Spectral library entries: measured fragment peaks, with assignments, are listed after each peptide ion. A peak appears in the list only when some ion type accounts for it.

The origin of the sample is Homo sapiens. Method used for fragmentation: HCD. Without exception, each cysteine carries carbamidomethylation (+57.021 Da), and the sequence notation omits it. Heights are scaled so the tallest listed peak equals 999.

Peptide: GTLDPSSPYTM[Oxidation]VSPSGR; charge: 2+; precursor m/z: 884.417
691.325 999 [y13++]
1110.527 997 [y10]
1381.644 657 [y13]
416.227 534 [y4]
503.258 456 [y5]
1046.526 351 [y10-CH4SO]
555.769 325 [y10++]
254.150 313 [b3-H2O]
1318.662 291 [y13-CH4SO isotope]
658.305 274 [b7]
159.077 273 [b2]
1317.648 270 [y13-CH4SO]
1197.567 262 [y11]
850.403 261 [y8]
387.189 254 [b4]
602.325 227 [y6]
749.359 201 [y7]
1284.589 178 [y12]
640.293 173 [b7-H2O]
254.114 150 [int(PSS-H2O)]
659.321 145 [y13-CH4SO++]
599.282 144 [y11++]
131.082 132 [a2]
590.279 122 [y11-H2O++]
272.125 114 [int(PSS)]
1133.554 100 [y11-CH4SO]
229.119 98 [int(LD)]
369.179 94 [b4-H2O]
185.092 91 [int(PS)]
786.408 91 [y8-CH4SO]
272.160 82 [b3]
1496.646 49 [y14]
1013.463 48 [y9]
571.271 46 [b6]
484.243 44 [b5]
682.318 43 [y13-H2O++]
330.167 43 [int(TLD)]
1364.618 43 [y13-NH3]
748.832 40 [y14++]
855.920 37 [y16++]
Probability correct: 0.99

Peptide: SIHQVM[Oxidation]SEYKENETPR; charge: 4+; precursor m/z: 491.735
626.792 999 [y10++]
745.345 827 [y6]
518.755 746 [y8++]
173.128 718 [a2]
565.309 574 [b5]
272.171 563 [y2]
466.240 549 [b4]
616.304 408 [y5]
373.218 378 [y3]
437.224 266 [y7++]
873.443 250 [y7]
574.271 237 [y9-H2O++]
136.075 224 [imm Y]
338.180 215 [b3]
266.124 211 [int(HQ)]
588.604 195 [y14+++]
475.985 181 [precursor-CH4SO++++ isotope]
502.261 179 [y4]
110.071 179 [imm H]
292.165 171 [int(YK)]
618.286 168 [y10-H2O++ isotope]
475.734 156 [precursor-CH4SO++++]
700.309 152 [y11++]
217.081 147 [int(SE)]
583.273 146 [y9++]
175.119 131 [y1]
320.171 128 [b3-H2O]
1036.505 126 [y8]
617.786 113 [y10-H2O++]
255.145 105 [y2-NH3]
189.086 104 [int(SE-CO)]
510.243 104 [y8-NH3++]
421.206 100 [int(EYK)]
728.323 98 [y6-NH3]
355.207 95 [y3-H2O]
727.337 93 [y6-H2O]
668.312 84 [y11-CH4SO++]
283.157 82 [b5++]
509.750 79 [y8-H2O++]
201.123 77 [b2]
712.347 77 [b6]
547.299 65 [b5-H2O]
691.310 64 [y11-H2O++]
Probability correct: 0.99

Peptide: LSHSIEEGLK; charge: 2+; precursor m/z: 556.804
456.747 999 [y8++]
775.426 787 [y7]
500.261 472 [y9++]
110.073 342 [imm H]
447.742 331 [y8-H2O++]
147.114 228 [y1]
225.101 216 [int(SH)]
547.802 185 [precursor-H2O++]
688.393 183 [y6]
317.221 167 [y3]
129.104 153 [y1-H2O]
912.488 145 [y8]
320.175 142 [b3-H2O]
130.088 138 [y1-NH3]
491.260 135 [y9-H2O++]
201.126 132 [b2]
338.185 120 [b3]
183.115 110 [b2-H2O]
446.265 106 [y4]
575.308 103 [y5]
853.409 88 [b8]
173.130 83 [a2]
999.512 74 [y9]
425.219 63 [b4]
428.255 31 [y4-H2O]
520.292 31 [b5-H2O]
757.412 28 [y7-H2O]
538.300 25 [b5]
197.104 25 [int(SH-CO)]
667.341 24 [b6]
649.340 22 [b6-H2O]
407.209 21 [b4-H2O]
835.393 20 [b8-H2O]
778.380 20 [b7-H2O]
Probability correct: 0.99

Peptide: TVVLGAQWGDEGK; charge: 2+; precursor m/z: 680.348
201.123 999 [b2]
173.128 933 [a2]
947.417 497 [y9]
300.191 339 [b3]
129.102 252 [y1-H2O]
691.300 243 [y6]
505.223 229 [y5]
1060.495 221 [y10]
185.164 210 [int(VL-CO)]
1159.570 145 [y11]
159.091 141 [imm W]
101.071 136 [imm Q]
147.112 132 [y1]
204.134 106 [y2]
333.176 96 [y3]
890.396 95 [y8]
802.331 86 [y7-NH3]
213.159 84 [int(VL)]
315.165 83 [y3-H2O]
130.086 68 [y1-NH3]
448.204 62 [y4]
171.112 61 [int(LG)]
819.354 51 [y7]
257.123 49 [int(GAQ)]
143.117 42 [int(LG-CO)]
270.181 39 [int(VLG)]
Probability correct: 0.99